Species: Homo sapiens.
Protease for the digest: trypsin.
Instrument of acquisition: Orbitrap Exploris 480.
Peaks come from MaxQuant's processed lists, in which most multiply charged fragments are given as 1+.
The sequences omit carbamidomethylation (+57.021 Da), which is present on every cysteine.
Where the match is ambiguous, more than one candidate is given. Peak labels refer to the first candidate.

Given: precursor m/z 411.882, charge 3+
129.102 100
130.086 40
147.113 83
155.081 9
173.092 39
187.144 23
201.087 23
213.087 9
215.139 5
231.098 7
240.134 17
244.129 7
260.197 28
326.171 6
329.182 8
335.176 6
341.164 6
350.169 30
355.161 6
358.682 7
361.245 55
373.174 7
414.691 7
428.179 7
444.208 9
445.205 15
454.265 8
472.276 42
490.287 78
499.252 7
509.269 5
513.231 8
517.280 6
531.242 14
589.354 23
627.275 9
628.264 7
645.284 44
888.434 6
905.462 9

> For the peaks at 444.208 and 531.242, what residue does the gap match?
Gap 87.034: serine (S), residue mass 87.032.

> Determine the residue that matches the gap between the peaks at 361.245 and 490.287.
The residue matching the gap of 129.042 is glutamate (E), residue mass 129.043.

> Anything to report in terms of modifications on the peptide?
Yes. Present: deamidation on N4.

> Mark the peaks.
y1-H2O at 129.102, y1-NH3 at 130.086, y1 at 147.113, a2 at 173.092, internal TL-CO at 187.144, b2 at 201.087, internal ET-H2O at 213.087, internal TL at 215.139, internal ET at 231.098, internal KN[Deamidated] at 244.129, y2 at 260.197, b3 at 329.182, internal EKN[Deamidated]-H2O at 355.161, y3 at 361.245, internal EKN[Deamidated] at 373.174, b4 at 444.208, internal KN[Deamidated]SN at 445.205, y4-H2O at 472.276, y4 at 490.287, b5-H2O at 513.231, y9 2+ at 517.280, b5 at 531.242, y5 at 589.354, b6-H2O at 627.275, b6-NH3 at 628.264, b6 at 645.284, y8-NH3 at 888.434, y8 at 905.462

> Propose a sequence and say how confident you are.
AEKN[Deamidated]SNVETLK [98%]

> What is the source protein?
DNA repair protein RAD50 (RAD50, Q92878), residues 491 to 501.

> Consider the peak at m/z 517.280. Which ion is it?
Peak at m/z 517.280, assigned y9 2+: the last 9 residues (KNSNVETLK), charge 2+.

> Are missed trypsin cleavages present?
1 in total, after K3.